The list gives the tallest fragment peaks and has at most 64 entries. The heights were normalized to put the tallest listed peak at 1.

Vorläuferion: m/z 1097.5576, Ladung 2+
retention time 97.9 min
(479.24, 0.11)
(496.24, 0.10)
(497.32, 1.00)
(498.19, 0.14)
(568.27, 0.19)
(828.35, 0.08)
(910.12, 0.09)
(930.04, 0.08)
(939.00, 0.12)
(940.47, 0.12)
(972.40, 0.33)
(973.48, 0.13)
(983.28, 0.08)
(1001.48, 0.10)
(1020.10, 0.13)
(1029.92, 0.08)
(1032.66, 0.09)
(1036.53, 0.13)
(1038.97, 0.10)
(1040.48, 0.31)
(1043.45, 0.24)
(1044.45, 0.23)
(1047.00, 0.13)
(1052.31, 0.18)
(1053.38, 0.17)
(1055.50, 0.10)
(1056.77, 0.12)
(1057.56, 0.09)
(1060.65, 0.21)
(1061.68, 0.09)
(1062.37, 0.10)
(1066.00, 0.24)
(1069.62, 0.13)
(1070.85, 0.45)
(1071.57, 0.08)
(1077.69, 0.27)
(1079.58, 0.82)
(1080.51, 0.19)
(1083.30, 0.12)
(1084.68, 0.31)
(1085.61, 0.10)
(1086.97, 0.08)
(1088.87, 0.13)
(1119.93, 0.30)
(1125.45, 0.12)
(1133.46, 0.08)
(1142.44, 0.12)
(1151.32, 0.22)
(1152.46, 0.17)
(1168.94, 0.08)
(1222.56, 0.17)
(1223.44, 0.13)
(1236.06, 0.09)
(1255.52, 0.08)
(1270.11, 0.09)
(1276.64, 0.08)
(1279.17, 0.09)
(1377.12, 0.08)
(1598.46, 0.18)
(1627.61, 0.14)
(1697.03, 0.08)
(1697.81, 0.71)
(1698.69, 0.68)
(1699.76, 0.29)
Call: YADTLFDILVAGSM(+15.99)LAPGGTR(+10.01)
ID confidence: fairly high
PTMs: oxidation on M14 and a heavy SILAC label on R21
Calculated mass: 2193.1015 Da
Matched intensity: 37%
Cleavages seen: 7 of 20
Protein: eIF5-mimic protein 1 (BZW2, Q9Y6E2)
Position in protein: 64-84
Neutral mass: 2193.101 Da
Marked peaks:
y5: 497.32
b16: 1697.81
b16 13C: 1698.69
y10: 972.40
y11: 1043.45
y6: 568.27
b9: 1052.31
b11: 1222.56
y5 13C: 498.19
b11 13C: 1223.44
y10 13C: 973.48
y12-NH3: 1125.45
y12: 1142.44
y5-H2O: 479.24
y13: 1255.52
b10-H2O: 1133.46
y8: 828.35

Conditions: Organism: Homo sapiens. Experimental condition: strain: HEK293; material: cells; genotype: stable BZW2 expression; extract: anti-FLAG immunoprecipitation. Digestion was done with trypsin. Instrument: Orbitrap Fusion (fragmentation by CID). Expect fragment mass errors of up to 0.5 m/z.